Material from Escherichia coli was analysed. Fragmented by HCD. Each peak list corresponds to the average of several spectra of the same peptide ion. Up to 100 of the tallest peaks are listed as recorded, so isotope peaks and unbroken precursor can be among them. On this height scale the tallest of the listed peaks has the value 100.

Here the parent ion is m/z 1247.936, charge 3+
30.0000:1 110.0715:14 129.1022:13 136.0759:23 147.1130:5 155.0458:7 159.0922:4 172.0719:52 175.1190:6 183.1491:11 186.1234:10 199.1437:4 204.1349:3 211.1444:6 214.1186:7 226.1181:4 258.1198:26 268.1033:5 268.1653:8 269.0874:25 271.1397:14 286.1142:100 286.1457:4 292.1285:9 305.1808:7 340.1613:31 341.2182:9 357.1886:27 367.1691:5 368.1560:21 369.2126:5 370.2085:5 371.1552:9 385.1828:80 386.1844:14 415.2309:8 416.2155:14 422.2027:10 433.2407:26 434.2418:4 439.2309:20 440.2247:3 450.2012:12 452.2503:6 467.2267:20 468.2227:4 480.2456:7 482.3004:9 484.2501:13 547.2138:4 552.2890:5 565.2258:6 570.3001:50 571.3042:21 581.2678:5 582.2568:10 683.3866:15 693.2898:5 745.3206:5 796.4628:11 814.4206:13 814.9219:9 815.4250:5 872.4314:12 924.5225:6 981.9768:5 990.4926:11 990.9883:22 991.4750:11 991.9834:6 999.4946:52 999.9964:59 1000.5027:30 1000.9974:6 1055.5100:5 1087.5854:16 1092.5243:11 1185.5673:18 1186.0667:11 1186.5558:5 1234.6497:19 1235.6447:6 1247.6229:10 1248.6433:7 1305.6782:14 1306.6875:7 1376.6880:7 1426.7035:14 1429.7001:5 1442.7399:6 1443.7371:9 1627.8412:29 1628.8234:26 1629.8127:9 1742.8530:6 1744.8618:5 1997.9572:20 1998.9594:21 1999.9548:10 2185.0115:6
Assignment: NGNVVDYQ(+0.98)TGPIIWGEPGTN(+0.98)GQHAFYQLIHQGTK
Posterior probability: 0.99
Modifications: deamidation on Q8 and deamidation on N20 | Molecular formula: C168H245N45O53 | Order not fixed by the main ion series: N1-G2, D6-I13, G15-E16, P17-T19, G21-Q22, G32-T33
Fragment matches: 147.1130 [y1], 305.1808 [y3], 433.2407 [y4], 570.3001 [y5], 683.3866 [y6], 796.4628 [y7], 924.5225 [y8], 1087.5854 [y9], 1234.6497 [y10], 1305.6782 [y11], 1442.7399 [y12], 1627.8412 [y14], 814.4206 [y14^2], 1742.8530 [y15], 1997.9572 [y18], 999.4946 [y18^2], 1092.5243 [y20^2], 1185.5673 [y21^2], 172.0719 [b2], 286.1142 [b3], 385.1828 [b4], 484.2501 [b5], 129.1022 [y1-H2O], 415.2309 [y4-H2O], 416.2155 [y4-NH3], 552.2890 [y5-H2O], 990.4926 [y18-H2O^2], 990.9883 [y18-NH3^2], 1055.5100 [y19-NH3^2], 155.0458 [b2-NH3], 268.1033 [b3-H2O], 269.0874 [b3-NH3], 367.1691 [b4-H2O], 368.1560 [b4-NH3], 467.2267 [b5-NH3], 581.2678 [b6-H2O], 582.2568 [b6-NH3], 745.3206 [b7-NH3], 258.1198 [a3], 357.1886 [a4], 183.1491 [int(PI-CO)], 186.1234 [int(NV-CO)], 199.1437 [int(VV)], 211.1444 [int(PI)], 214.1186 [int(NV)], 268.1653 [int(GPI)], 271.1397 [int(GNV)], 292.1285 [int(YQ)], 369.2126 [int(TGPI)], 370.2085 [int(GNVV)], 371.1552 [int(PGTN(+0.98))], 110.0715 [imm H], 136.0759 [imm Y], 159.0922 [imm W], 386.1844 [b4 M+1], 434.2418 [y4 M+1], 468.2227 [b5-NH3 M+1], 571.3042 [y5 M+1], 814.9219 [y14^2 M+1], 815.4250 [y14^2 M+2], 991.4750 [y18-NH3^2 M+1], 991.9834 [y18-NH3^2 M+2], 999.9964 [y18^2 M+1], 1000.5027 [y18^2 M+2], 1000.9974 [y18^2 M+3], 1186.0667 [y21^2 M+1], 1186.5558 [y21^2 M+2], 1235.6447 [y10 M+1], 1306.6875 [y11 M+1], 1443.7371 [y12 M+1], 1628.8234 [y14 M+1], 1629.8127 [y14 M+2], 1998.9594 [y18 M+1], 1999.9548 [y18 M+2]